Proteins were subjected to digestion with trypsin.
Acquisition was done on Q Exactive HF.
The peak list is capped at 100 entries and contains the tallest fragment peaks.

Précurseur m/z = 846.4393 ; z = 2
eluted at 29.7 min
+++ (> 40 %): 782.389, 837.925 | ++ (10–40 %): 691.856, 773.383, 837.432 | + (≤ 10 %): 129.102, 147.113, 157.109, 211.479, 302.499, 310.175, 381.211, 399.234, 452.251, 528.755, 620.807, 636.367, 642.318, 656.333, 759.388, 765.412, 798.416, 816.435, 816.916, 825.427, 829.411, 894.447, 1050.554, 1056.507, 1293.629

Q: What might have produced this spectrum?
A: RLENEREELAAAYK
Reliability: very strong

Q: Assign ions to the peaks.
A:
* 129.102 = y1-H2O
* 147.113 = y1
* 310.175 = y2
* 381.211 = y3
* 399.234 = b3
* 452.251 = y4
* 528.755 = b8²⁺
* 620.807 = b10²⁺
* 636.367 = y6
* 642.318 = b5
* 656.333 = b11²⁺
* 691.856 = b12²⁺
* 759.388 = y13-H2O²⁺
* 765.412 = y7
* 773.383 = b13²⁺
* 798.416 = b6
* 837.432 = prec-H2O²⁺
* 837.925 = prec-NH3²⁺
* 894.447 = y8
* 1050.554 = y9
* 1056.507 = b8
* 1293.629 = y11